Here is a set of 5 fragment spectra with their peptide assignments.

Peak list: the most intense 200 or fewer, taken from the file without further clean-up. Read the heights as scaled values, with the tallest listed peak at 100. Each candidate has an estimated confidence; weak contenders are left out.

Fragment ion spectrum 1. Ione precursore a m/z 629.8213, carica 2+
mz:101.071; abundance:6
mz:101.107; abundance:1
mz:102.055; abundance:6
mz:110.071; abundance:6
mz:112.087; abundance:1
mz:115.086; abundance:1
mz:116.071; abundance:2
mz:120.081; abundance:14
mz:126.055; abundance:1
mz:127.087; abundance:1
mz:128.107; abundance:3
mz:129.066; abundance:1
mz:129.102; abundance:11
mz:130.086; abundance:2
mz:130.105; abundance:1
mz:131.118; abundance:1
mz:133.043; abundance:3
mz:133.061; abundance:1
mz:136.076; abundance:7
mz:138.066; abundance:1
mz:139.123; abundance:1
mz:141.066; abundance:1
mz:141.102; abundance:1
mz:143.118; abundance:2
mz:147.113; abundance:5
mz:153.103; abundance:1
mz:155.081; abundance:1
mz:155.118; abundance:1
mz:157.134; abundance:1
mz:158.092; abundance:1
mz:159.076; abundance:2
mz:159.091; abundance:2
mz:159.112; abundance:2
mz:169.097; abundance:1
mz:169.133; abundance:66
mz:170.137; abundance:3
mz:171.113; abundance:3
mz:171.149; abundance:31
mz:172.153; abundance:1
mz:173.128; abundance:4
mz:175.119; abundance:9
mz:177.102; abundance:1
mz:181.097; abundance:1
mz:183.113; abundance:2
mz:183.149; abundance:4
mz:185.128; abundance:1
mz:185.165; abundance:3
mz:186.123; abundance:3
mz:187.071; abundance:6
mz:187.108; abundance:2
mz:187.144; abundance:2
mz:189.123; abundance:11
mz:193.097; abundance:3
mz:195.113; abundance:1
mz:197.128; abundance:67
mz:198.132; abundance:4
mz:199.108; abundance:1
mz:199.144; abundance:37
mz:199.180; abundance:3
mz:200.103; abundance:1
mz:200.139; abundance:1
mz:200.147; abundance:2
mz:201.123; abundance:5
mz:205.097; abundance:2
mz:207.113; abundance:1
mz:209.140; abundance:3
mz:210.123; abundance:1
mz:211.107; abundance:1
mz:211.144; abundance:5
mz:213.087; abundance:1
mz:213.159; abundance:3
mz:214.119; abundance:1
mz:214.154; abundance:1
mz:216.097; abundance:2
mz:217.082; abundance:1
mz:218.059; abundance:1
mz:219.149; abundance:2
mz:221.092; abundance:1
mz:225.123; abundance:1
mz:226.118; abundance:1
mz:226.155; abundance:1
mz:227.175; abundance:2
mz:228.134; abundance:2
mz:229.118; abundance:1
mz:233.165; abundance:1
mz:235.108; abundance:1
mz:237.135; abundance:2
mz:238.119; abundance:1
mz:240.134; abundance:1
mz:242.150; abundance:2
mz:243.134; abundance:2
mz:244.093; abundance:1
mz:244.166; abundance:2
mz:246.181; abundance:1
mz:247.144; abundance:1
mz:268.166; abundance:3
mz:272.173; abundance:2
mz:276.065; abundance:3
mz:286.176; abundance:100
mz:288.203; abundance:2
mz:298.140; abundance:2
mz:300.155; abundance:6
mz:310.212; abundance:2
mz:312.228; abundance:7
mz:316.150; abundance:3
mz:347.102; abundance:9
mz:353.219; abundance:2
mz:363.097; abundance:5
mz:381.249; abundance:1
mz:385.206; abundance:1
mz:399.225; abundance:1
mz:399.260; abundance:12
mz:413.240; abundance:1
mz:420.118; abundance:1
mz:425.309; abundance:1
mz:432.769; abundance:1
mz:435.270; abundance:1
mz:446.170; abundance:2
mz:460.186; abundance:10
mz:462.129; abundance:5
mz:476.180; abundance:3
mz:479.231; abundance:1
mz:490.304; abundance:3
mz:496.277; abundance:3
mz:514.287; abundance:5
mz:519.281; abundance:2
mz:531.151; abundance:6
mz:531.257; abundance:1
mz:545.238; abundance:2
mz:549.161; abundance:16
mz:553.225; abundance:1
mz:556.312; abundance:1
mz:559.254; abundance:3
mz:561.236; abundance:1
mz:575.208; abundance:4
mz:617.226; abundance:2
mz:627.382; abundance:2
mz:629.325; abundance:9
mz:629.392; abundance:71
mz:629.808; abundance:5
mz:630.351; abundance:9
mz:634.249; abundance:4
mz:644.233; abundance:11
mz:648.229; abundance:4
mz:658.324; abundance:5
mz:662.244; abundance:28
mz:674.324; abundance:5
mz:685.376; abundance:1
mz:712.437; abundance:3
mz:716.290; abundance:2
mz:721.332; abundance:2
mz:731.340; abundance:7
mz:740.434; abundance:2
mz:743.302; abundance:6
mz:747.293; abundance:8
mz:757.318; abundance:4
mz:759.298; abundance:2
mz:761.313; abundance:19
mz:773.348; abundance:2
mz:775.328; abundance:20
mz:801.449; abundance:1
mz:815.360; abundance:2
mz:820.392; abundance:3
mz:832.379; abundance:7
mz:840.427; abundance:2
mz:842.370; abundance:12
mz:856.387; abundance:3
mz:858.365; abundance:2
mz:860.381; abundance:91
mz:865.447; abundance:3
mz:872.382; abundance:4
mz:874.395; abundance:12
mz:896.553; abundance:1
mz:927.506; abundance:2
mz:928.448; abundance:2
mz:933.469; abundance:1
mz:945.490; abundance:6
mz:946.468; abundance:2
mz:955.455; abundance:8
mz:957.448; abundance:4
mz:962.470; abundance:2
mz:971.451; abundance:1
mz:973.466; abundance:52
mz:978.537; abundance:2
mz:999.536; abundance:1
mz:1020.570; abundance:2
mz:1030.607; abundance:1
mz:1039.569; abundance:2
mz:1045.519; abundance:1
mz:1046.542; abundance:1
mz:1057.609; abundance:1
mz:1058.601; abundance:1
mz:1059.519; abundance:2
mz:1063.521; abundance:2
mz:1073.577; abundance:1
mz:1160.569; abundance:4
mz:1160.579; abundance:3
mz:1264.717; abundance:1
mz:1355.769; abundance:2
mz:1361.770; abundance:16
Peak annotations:
102.055	Imm-E
133.043	Imm-C(cam)
159.076	internal GE-CO
169.133	internal PV-CO
170.137	internal PV-CO 13C
171.113	y2-H2O
171.149	a2
172.153	a2 13C
173.128	internal IS-CO
183.113	internal IS-H2O
183.149	internal LP-CO
185.165	internal VI-CO
187.071	internal GE
189.123	y2
197.128	internal PV
198.132	internal PV 13C
199.144	b2
201.123	internal IS
211.144	internal LP
213.159	internal VI
218.059	internal C(cam)G
225.123	internal EL-H2O
243.134	internal EL
268.166	y3-H2O
276.065	internal DC(cam)
286.176	y3
298.140	internal ISD-H2O
300.155	internal GEL
310.212	internal LPV
312.228	b3
316.150	internal ISD
347.102	internal C(cam)GE
363.097	internal SDC(cam)
381.249	b4-H2O
399.260	b4
420.118	internal SDC(cam)G
460.186	internal C(cam)GEL
462.129	internal DC(cam)GE
476.180	internal ISDC(cam)
496.277	b5-H2O
514.287	b5
674.324	b6
731.340	b7
842.370	b8-H2O
860.381	b8
955.455	b9-H2O
973.466	b9
Ranking:
1. VVISDC(cam)GELPVA, 0.99
Modifications: carbamidomethylation on C6; Elemental formula: C54H91N13O19S; Precursor neutral mass: 1257.628 Da

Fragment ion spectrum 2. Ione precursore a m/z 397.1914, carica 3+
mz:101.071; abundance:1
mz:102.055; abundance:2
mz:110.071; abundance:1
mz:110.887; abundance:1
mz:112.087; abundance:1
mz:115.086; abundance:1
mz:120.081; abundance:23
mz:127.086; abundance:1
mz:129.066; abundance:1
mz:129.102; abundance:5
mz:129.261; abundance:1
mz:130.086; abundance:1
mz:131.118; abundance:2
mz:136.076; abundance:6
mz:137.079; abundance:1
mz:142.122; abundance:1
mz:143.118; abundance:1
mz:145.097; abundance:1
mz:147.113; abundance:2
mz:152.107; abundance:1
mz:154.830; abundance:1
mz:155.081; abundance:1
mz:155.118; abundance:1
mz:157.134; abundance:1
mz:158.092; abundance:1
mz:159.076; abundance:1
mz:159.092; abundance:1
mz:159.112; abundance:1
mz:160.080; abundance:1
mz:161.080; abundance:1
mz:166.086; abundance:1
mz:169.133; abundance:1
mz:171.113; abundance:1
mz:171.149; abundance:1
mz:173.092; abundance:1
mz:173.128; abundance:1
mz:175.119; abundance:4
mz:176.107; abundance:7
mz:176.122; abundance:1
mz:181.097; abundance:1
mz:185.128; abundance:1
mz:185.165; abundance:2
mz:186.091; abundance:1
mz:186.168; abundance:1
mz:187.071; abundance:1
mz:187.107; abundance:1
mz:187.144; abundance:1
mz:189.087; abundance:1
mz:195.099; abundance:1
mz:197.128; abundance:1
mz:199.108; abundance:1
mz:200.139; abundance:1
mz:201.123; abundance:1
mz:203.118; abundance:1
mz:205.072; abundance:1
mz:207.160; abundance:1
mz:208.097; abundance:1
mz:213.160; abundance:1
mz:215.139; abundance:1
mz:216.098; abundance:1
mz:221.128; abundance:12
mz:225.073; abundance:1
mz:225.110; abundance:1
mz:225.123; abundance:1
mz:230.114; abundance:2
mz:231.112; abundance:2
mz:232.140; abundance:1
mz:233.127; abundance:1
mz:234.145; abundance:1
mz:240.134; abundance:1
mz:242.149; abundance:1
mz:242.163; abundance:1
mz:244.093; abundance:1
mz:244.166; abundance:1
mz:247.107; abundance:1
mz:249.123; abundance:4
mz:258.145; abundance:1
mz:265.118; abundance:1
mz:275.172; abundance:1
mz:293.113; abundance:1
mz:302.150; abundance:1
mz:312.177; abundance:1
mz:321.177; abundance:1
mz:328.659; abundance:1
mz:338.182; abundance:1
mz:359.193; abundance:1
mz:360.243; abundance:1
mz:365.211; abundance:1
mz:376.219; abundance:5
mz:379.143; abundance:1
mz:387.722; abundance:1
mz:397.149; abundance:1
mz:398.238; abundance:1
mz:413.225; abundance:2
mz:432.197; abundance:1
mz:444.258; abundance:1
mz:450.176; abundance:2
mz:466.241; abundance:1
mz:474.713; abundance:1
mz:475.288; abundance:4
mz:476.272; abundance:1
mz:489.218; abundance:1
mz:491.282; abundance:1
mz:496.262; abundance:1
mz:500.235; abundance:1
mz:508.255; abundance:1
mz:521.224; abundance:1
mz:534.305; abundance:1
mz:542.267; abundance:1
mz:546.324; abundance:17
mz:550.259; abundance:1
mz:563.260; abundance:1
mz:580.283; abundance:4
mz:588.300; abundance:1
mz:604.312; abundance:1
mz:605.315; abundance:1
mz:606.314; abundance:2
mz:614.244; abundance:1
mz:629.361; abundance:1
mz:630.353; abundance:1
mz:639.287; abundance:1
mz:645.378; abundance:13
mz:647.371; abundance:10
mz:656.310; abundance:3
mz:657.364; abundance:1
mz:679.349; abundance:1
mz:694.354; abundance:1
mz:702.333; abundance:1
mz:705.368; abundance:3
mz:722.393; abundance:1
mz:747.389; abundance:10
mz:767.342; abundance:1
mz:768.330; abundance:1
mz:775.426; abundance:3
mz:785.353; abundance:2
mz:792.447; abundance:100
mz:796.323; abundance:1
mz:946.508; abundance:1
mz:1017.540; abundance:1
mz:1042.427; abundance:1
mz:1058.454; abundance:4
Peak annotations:
101.071	Imm-Q
102.055	Imm-E
110.071	Imm-H
112.087	Imm-R-NH3
136.076	Imm-Y
137.079	Imm-Y 13C
158.092	y1-NH3
175.119	y1
176.122	y1 13C
225.123	b2-NH3
242.149	b2
312.177	y2
328.659	y5 2+
413.225	y3
474.713	y7 2+
542.267	y4
639.287	y5-NH3
656.310	y5
767.342	y6-H2O
768.330	y6-NH3
785.353	y6
1058.454	y8-H2O
Ranking:
1. LQYENETHR, 0.90
Modifications: none; Elemental formula: C50H76N16O18; Precursor neutral mass: 1188.552 Da

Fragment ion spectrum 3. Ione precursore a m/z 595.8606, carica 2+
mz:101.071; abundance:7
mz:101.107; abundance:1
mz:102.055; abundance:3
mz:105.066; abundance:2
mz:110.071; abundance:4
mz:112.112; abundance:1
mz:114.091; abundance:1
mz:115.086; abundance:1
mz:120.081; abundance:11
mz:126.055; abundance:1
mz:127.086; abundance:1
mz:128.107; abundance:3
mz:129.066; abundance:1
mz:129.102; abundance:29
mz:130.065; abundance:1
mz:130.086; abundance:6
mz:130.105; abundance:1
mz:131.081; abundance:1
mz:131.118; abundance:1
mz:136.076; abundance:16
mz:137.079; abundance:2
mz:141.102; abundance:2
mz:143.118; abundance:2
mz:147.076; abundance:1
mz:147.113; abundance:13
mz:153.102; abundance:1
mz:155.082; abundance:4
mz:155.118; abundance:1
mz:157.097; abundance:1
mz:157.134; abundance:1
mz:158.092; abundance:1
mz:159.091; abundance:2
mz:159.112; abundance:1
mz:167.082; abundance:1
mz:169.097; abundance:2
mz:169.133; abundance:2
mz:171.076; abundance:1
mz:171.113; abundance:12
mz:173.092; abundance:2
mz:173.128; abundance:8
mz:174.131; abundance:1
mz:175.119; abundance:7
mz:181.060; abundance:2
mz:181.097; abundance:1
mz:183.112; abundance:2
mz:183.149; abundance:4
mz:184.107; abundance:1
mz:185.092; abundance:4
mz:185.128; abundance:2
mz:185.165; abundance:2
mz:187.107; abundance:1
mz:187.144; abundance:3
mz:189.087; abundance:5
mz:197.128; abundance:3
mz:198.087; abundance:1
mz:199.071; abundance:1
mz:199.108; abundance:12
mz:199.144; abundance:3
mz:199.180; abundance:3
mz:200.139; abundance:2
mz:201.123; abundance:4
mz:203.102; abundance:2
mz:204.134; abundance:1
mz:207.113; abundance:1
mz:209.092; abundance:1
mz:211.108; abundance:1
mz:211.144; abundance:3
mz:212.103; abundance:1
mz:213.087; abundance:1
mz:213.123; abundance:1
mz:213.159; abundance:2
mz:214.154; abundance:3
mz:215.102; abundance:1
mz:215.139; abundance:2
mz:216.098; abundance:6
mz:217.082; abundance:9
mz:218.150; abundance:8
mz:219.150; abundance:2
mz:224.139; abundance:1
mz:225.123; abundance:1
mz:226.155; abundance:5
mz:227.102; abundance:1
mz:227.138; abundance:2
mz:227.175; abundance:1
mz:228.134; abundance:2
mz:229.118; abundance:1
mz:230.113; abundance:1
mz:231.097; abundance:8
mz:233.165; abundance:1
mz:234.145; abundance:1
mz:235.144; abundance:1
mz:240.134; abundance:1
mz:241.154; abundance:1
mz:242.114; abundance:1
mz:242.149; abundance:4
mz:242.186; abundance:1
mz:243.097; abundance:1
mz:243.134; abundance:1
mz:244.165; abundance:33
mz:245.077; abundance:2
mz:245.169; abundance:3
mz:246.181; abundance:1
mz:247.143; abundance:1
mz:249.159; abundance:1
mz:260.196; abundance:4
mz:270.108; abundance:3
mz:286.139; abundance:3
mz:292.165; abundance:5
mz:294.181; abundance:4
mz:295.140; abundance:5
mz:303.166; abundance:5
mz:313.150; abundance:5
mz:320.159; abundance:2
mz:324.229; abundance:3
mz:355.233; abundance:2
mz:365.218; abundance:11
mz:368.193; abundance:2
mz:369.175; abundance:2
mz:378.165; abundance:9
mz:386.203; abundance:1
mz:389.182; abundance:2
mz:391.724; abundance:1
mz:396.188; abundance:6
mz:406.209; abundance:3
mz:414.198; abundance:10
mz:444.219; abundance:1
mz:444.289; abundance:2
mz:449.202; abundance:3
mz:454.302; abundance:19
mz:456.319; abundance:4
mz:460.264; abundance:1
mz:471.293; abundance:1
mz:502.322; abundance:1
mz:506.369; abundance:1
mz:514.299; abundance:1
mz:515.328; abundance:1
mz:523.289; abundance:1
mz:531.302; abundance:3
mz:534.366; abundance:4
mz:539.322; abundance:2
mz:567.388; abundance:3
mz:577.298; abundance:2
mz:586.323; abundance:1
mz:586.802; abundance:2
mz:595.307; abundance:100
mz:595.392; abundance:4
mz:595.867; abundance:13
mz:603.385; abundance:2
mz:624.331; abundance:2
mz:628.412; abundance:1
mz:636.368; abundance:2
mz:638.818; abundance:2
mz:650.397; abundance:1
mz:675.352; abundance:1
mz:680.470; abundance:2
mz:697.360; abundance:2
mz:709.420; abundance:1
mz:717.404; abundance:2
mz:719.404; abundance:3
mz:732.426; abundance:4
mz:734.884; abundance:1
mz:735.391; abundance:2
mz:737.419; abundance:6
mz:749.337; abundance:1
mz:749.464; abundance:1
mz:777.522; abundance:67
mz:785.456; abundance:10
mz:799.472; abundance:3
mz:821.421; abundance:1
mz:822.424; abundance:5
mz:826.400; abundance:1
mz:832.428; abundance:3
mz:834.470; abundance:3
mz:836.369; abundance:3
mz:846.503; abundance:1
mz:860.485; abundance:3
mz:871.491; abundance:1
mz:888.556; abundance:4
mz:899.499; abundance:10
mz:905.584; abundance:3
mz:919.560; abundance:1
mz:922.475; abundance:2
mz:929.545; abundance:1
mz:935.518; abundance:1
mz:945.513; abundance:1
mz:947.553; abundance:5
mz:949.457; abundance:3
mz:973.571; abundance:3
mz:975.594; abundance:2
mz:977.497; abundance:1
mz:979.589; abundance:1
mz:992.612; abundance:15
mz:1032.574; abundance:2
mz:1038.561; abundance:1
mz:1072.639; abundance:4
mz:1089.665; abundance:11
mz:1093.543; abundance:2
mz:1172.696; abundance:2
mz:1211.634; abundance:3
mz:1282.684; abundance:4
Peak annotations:
101.071	Imm-Q
101.107	Imm-K
129.102	y1-H2O
130.086	y1-NH3
130.105	y1-H2O 13C
147.113	y1
157.097	internal PS-CO
167.082	internal PS-H2O
171.113	a2
181.097	b2-H2O
183.149	internal PL-CO
185.092	internal PS
198.087	internal SQ-H2O
199.108	b2
199.180	internal LL-CO
211.144	internal PL
216.098	internal SQ
226.155	y2-H2O
227.138	y2-NH3
227.175	internal LL
244.165	y2
245.169	y2 13C
286.139	b3
295.140	internal PSQ-H2O
313.150	internal PSQ
324.229	internal PLL
386.203	a4
396.188	b4-H2O
414.198	b4
454.302	y4
523.289	internal PSQPL
534.366	internal PLLPL
567.388	y5
624.331	b6
636.368	internal PSQPLL
680.470	y6
709.420	a7
719.404	b7-H2O
737.419	b7
777.522	y7
834.470	b8
888.556	y8-NH3
905.584	y8
919.560	a9
929.545	b9-H2O
947.553	b9
975.594	y9-NH3
992.612	y9
1072.639	y10-NH3
1089.665	y10
Ranking:
1. TPSQPLLPLPK, 0.99
Modifications: none; Elemental formula: C56H95N13O15; Precursor neutral mass: 1189.707 Da

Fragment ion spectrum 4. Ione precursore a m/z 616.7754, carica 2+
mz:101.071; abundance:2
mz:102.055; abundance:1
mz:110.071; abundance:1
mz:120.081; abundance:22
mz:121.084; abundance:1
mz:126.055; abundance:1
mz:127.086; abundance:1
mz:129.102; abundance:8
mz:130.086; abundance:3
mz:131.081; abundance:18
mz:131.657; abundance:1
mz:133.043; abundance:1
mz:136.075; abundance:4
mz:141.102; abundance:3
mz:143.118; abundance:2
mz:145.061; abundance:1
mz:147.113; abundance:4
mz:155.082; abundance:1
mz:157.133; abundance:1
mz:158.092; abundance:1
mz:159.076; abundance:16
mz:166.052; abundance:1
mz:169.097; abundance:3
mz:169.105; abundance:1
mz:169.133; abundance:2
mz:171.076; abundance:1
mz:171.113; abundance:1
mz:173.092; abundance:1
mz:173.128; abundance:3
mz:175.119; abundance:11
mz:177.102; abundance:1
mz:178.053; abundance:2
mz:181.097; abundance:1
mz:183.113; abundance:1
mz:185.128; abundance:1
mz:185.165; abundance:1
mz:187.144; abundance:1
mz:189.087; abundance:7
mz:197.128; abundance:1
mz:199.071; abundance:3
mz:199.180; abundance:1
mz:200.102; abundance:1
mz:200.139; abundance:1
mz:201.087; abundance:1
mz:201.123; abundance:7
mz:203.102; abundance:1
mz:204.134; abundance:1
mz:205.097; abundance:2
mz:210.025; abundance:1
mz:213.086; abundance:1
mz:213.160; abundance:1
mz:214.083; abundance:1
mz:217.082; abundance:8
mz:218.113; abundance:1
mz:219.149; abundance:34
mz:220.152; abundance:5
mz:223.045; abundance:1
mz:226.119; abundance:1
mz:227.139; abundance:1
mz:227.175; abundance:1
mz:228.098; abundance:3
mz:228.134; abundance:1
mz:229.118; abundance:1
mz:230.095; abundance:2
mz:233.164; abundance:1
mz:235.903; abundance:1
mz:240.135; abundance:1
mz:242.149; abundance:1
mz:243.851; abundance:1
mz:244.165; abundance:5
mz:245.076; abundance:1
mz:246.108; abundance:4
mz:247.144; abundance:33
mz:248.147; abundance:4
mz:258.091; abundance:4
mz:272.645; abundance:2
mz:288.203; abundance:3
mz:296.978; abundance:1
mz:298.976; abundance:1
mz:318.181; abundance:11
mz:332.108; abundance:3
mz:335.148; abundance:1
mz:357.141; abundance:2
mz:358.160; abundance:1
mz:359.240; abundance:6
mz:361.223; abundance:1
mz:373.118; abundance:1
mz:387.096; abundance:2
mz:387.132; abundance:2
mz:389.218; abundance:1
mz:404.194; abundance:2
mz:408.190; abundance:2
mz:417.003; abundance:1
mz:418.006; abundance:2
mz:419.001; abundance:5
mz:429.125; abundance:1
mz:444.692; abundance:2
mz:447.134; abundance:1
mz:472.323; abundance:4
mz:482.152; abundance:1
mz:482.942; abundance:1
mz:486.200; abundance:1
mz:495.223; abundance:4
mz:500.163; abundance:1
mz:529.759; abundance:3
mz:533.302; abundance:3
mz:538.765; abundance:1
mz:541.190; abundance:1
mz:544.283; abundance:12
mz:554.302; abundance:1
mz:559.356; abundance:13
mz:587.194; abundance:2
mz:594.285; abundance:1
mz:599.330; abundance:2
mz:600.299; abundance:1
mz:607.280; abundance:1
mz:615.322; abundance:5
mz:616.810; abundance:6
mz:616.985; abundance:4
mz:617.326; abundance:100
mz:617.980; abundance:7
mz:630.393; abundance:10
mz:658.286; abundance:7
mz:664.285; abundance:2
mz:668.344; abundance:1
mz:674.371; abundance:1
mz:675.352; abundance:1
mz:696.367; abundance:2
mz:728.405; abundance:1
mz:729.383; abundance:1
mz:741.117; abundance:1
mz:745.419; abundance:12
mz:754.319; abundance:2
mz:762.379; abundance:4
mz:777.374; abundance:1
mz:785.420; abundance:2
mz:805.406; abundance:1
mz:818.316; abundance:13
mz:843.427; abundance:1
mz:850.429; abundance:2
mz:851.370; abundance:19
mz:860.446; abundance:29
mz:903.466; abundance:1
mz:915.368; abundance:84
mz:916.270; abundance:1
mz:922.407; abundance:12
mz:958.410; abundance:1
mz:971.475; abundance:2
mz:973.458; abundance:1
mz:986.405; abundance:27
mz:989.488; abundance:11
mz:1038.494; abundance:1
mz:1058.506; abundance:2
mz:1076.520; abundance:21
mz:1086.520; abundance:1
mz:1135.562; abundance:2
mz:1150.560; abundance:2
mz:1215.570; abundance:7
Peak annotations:
120.081	Imm-F
121.084	Imm-F 13C
129.102	y1-H2O
130.086	y1-NH3
133.043	Imm-C(cam)
136.075	Imm-Y
141.102	internal AP-CO
143.118	internal VA-CO
147.113	y1
169.097	internal AP
171.113	internal VA
219.149	a2
220.152	a2 13C
230.095	internal PC(cam)-CO
247.144	b2
248.147	b2 13C
258.091	internal PC(cam)
318.181	b3
408.190	y3
495.223	y4
594.285	y5-CH4SO
658.286	y5
754.319	y6-CH4SO
818.316	y6
851.370	y7-CH4SO
915.368	y7
922.407	y8-CH4SO
986.405	y8
Ranking:
1. FVAPC(cam)YSM(ox)NK, 0.99
Modifications: carbamidomethylation on C5 and oxidation on M8; Elemental formula: C54H81N13O16S2; Precursor neutral mass: 1231.536 Da

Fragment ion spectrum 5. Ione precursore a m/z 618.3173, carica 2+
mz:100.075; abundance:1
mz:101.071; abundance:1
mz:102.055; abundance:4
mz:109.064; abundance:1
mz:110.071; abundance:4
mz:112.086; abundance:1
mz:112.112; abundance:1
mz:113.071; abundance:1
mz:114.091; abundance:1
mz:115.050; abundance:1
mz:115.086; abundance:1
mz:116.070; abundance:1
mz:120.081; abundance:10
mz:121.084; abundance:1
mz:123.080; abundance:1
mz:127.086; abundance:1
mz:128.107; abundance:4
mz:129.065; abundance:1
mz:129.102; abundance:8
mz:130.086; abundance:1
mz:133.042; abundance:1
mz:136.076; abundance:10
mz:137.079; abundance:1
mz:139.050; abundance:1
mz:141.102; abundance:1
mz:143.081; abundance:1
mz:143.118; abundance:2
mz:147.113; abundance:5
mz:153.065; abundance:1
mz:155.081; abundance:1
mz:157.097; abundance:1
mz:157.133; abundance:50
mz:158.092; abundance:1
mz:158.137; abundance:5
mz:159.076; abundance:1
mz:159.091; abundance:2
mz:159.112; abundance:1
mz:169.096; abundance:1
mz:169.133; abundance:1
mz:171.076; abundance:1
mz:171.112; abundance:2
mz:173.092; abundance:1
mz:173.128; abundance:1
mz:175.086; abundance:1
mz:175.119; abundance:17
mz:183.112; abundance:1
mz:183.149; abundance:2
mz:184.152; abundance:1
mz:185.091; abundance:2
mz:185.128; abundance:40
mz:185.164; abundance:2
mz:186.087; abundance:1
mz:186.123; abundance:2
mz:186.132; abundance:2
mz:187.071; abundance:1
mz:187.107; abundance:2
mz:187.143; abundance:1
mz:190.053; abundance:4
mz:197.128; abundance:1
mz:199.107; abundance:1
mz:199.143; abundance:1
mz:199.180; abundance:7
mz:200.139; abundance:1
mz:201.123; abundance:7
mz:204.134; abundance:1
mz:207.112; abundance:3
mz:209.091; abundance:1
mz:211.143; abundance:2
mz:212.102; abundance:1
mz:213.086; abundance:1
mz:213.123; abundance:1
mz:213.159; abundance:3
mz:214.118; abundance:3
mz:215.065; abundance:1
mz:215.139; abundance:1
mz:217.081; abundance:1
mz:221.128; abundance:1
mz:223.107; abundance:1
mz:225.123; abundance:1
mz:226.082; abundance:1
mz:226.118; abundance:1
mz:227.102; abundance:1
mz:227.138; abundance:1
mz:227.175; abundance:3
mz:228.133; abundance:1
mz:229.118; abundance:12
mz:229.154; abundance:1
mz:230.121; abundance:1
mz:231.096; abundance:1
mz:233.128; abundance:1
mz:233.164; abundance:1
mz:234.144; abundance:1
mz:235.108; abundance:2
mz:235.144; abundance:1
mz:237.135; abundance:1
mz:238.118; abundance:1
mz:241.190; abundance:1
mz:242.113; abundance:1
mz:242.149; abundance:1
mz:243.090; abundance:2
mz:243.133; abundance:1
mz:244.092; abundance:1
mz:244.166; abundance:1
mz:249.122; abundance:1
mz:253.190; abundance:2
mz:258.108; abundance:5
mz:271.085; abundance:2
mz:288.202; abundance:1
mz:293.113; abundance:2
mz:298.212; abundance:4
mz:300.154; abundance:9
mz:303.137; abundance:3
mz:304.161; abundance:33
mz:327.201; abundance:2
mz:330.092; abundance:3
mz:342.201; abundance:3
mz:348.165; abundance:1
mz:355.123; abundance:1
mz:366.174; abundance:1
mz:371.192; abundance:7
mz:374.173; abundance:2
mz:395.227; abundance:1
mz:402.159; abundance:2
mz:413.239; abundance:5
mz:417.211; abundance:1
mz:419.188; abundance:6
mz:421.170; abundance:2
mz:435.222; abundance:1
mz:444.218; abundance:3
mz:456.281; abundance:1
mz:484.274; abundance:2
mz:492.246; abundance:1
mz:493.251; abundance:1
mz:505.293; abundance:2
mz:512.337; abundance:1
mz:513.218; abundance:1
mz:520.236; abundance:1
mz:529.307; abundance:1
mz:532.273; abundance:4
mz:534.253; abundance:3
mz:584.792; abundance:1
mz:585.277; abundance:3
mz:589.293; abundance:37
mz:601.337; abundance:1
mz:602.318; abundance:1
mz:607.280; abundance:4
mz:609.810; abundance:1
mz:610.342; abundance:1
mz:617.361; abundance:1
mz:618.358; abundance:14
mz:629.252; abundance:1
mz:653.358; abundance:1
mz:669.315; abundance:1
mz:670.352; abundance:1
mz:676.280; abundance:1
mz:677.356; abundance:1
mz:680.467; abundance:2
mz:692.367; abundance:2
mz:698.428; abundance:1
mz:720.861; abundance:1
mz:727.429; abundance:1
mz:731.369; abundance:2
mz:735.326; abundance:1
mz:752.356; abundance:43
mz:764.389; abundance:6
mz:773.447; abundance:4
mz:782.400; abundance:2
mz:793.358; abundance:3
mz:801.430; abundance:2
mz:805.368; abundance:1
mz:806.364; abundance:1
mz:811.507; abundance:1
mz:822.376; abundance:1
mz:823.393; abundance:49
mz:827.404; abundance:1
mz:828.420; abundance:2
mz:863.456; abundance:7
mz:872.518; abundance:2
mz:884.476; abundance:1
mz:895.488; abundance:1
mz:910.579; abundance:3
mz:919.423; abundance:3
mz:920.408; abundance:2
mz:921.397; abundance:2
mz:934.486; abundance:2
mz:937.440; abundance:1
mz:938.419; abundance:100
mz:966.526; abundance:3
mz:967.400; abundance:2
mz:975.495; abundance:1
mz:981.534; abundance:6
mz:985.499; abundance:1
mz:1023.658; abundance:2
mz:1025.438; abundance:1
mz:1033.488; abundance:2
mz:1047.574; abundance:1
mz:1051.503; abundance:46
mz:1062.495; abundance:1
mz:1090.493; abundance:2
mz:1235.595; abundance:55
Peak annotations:
102.055	Imm-E
112.086	Imm-R-NH3
136.076	Imm-Y
137.079	Imm-Y 13C
143.118	internal GI-CO
157.133	a2
158.092	y1-NH3
158.137	a2 13C
159.076	internal DA-CO
171.112	internal GI
175.119	y1
185.128	b2
187.071	internal DA
199.180	internal LI-CO
201.123	internal ID-CO
207.112	internal AY-CO
227.175	internal LI
229.118	internal ID
230.121	internal ID 13C
235.108	internal AY
298.212	b3
300.154	internal IDA
304.161	y2
342.201	internal LID
395.227	b4-H2O
402.159	y3-NH3
413.239	b4
419.188	y3
456.281	a5
484.274	b5
532.273	y4
589.293	y5
735.326	y6-NH3
752.356	y6
806.364	y7-NH3
823.393	y7
920.408	y8-H2O
921.397	y8-NH3
938.419	y8
1033.488	y9-H2O
1051.503	y9
Ranking:
1. ALIDAYGIDER, 0.99
Modifications: none; Elemental formula: C54H86N14O19; Precursor neutral mass: 1234.620 Da

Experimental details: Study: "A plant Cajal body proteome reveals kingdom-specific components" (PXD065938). Sampled organism(s): Nicotiana benthamiana. The study isolates plant Cajal bodies from Nicotiana benthamiana leaves by fluorescence-activated nuclei and particle sorting of coilin-GFP-labelled particles and profiles them by label-free proteomics against nuclear input and negative-control samples. TurboID proximity labelling with Cajal body proteins as baits, against free TurboID, complements the isolated proteome. The deposited runs are search-engine peak list partitions, each pooling spectra from all samples of one experiment. The peptides come from proteins digested with trypsin. The software merged each recognised isotope cluster into one peak at charge 1.